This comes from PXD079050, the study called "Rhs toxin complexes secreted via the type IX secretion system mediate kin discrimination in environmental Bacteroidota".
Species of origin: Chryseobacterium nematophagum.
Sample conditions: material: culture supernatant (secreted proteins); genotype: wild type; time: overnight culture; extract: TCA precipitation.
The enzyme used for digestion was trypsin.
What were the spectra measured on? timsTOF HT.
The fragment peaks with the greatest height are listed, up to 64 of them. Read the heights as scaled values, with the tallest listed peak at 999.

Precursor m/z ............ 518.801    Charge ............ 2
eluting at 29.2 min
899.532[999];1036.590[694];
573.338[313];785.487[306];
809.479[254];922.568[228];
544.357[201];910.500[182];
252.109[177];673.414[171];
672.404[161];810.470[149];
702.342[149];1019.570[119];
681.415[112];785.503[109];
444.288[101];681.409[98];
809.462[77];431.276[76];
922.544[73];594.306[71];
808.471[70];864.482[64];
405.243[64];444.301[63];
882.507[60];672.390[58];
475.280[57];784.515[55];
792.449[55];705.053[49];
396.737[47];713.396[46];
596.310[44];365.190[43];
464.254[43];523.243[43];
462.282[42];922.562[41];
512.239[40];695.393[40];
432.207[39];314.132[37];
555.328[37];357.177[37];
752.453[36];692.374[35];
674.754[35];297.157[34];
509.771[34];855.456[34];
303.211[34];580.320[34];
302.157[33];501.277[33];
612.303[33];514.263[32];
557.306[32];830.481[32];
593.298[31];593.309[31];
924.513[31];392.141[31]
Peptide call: HNLVQ(+0.98)VGIR (confidence 99%)
Mods: deamidation on Q5
Bond coverage: 6 of 8
Neutral mass: 1035.587 Da
Matched peaks:
899.532[999] (y8);1036.590[694] (precursor);
573.338[313] (y5);785.487[306] (y7);
809.479[254] (none);922.568[228] (none);
544.357[201] (none);910.500[182] (none);
252.109[177] (b2);673.414[171] (none);
672.404[161] (y6);810.470[149] (none);
702.342[149] (none);1019.570[119] (none);
681.415[112] (none);785.503[109] (none);
444.288[101] (y4);681.409[98] (none);
809.462[77] (none);431.276[76] (none);
922.544[73] (none);594.306[71] (none);
808.471[70] (none);864.482[64] (none);
405.243[64] (none);444.301[63] (none);
882.507[60] (y8-NH3);672.390[58] (none);
475.280[57] (none);784.515[55] (none);
792.449[55] (none);705.053[49] (none);
396.737[47] (none);713.396[46] (none);
596.310[44] (none);365.190[43] (b3);
464.254[43] (b4);523.243[43] (none);
462.282[42] (none);922.562[41] (none);
512.239[40] (none);695.393[40] (none);
432.207[39] (none);314.132[37] (none);
555.328[37] (none);357.177[37] (none);
752.453[36] (none);692.374[35] (b6);
674.754[35] (none);297.157[34] (b5++);
509.771[34] (none);855.456[34] (none);
303.211[34] (none);580.320[34] (none);
302.157[33] (none);501.277[33] (none);
612.303[33] (none);514.263[32] (none);
557.306[32] (none);830.481[32] (none);
593.298[31] (none);593.309[31] (b5);
924.513[31] (none);392.141[31] (none)